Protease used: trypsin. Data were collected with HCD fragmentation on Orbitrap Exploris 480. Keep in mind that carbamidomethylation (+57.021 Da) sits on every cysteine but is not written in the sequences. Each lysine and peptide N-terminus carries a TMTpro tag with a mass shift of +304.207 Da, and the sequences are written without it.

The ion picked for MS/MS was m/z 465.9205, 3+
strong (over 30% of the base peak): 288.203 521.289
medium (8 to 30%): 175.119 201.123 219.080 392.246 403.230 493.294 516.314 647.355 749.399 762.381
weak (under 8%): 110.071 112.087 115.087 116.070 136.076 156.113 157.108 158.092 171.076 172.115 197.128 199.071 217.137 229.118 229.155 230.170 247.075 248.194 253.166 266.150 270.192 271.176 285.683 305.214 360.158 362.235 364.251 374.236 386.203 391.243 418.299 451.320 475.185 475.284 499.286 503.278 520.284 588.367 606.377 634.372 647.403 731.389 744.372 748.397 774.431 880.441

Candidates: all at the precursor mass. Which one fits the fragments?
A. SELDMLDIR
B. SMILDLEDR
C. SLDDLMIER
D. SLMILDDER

A, that is, SELDMLDIR.

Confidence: 99%
Peak annotations: {"288.203": "y2", "521.289": "b2", "175.119": "y1", "749.399": "b4", "392.246": "b1", "403.230": "y3", "493.294": "a2", "516.314": "y4", "647.355": "y5", "762.381": "y6", "201.123": "int(LD-CO)", "219.080": "int(DM-CO)", "634.372": "b3", "271.176": "y2-NH3", "229.118": "int(LD)", "158.092": "y1-NH3", "503.278": "b2-H2O", "305.214": "whole tag", "247.075": "int(DM)", "364.251": "a1", "360.158": "int(LDM)", "386.203": "y3-NH3", "606.377": "a3", "731.389": "b4-H2O", "112.087": "immonium R-NH3", "880.441": "b5", "744.372": "y6-H2O", "475.185": "int(DMLD)", "157.108": "y1-H2O", "499.286": "y4-NH3", "270.192": "y2-H2O"}